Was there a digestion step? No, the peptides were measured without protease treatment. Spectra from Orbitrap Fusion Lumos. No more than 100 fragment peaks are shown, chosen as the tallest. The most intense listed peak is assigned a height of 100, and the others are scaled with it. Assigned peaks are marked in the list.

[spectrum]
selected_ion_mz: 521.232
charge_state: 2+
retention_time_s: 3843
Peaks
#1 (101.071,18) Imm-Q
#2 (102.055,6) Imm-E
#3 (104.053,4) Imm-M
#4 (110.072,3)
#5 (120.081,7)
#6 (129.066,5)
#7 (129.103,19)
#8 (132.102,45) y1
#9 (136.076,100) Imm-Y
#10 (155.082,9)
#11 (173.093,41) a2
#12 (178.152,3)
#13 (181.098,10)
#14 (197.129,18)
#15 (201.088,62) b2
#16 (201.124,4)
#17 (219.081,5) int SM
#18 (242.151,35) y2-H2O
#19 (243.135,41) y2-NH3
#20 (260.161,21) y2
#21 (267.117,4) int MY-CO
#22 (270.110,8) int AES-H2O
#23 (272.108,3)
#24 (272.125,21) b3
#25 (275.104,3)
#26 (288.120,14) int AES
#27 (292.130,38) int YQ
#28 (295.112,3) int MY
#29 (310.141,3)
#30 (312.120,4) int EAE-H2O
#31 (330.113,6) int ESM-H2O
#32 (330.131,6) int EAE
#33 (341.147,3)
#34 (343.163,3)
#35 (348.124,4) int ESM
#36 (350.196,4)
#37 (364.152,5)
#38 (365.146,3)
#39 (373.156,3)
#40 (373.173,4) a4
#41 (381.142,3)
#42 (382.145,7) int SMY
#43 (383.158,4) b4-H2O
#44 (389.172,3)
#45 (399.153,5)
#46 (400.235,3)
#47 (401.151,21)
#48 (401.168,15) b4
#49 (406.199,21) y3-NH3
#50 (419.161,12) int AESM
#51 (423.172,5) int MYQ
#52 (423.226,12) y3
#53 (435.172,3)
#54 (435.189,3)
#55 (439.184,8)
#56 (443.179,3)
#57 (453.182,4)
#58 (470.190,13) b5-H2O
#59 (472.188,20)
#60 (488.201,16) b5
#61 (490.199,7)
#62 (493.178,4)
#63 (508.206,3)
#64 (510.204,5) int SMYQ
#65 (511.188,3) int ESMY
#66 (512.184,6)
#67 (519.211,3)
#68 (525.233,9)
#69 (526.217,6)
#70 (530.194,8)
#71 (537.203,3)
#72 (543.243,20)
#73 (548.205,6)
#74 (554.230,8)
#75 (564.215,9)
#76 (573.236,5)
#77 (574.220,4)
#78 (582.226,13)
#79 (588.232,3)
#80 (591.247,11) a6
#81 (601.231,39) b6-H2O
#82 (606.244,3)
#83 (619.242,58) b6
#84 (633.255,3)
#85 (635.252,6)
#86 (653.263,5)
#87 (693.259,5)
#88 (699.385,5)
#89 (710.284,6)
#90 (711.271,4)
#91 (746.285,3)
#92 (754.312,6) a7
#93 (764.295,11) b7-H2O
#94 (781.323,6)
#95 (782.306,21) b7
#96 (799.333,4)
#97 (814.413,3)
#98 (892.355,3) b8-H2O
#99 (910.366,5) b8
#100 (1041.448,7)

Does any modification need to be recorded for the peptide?
Modifications to report: none.

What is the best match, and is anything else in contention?
AEAESMYQI, probability 99%

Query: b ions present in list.
b2, b3, b4, b5, b6, b7 and b8.